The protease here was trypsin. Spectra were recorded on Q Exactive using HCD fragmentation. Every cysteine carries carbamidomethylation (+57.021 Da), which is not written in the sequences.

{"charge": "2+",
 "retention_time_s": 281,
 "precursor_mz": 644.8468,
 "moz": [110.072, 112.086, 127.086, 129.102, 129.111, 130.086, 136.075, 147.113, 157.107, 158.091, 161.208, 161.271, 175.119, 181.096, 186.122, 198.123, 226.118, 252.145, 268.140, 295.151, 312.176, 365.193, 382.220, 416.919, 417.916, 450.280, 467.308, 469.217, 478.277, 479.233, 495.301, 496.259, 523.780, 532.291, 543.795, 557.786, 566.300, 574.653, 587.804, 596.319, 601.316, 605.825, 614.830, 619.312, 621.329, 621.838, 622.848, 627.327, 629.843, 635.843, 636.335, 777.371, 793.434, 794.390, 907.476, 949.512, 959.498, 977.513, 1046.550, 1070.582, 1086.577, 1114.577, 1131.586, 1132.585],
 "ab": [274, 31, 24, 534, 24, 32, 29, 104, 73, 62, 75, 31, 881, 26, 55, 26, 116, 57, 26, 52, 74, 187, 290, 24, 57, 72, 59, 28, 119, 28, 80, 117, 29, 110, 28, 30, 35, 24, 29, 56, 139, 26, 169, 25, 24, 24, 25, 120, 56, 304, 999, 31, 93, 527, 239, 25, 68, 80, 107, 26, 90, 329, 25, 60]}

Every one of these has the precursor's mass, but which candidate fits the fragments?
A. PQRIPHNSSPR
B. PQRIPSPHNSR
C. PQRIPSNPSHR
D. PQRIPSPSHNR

PQRIPSNPSHR (C). Counting the matched b and y ions gives 10 for A, 10 for B, 14 for C and 10 for D.

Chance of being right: 99%
Fragment annotation:
* 175.12 = y1 +R
* 312.18 = y2 +H
* 496.26 = y4 +PS
* 794.39 = y7 +PSN
* 907.48 = y8 +I
* 532.29 = y9++ +R
* 596.32 = y10++ +Q
* 226.12 = b2 +PQ
* 382.22 = b3 +R
* 495.30 = b4 +I
* 793.43 = b7 +PSN
* 977.51 = b9 +PS
* 1114.58 = b10 +H
* 557.79 = b10++
* 157.11 = y1-H2O
* 158.09 = y1-NH3
* 295.15 = y2-NH3
* 479.23 = y4-NH3
* 777.37 = y7-NH3
* 1046.55 = y9-NH3
* 523.78 = y9-NH3++
* 587.80 = y10-NH3++
* 365.19 = b3-NH3
* 478.28 = b4-NH3
* 959.50 = b9-H2O
* 198.12 = a2
* 467.31 = a4
* 1086.58 = a10
* 635.84 = precursor-H2O++
* 636.34 = precursor-NH3++
* 110.07 = imm. H
* 112.09 = imm. R-NH3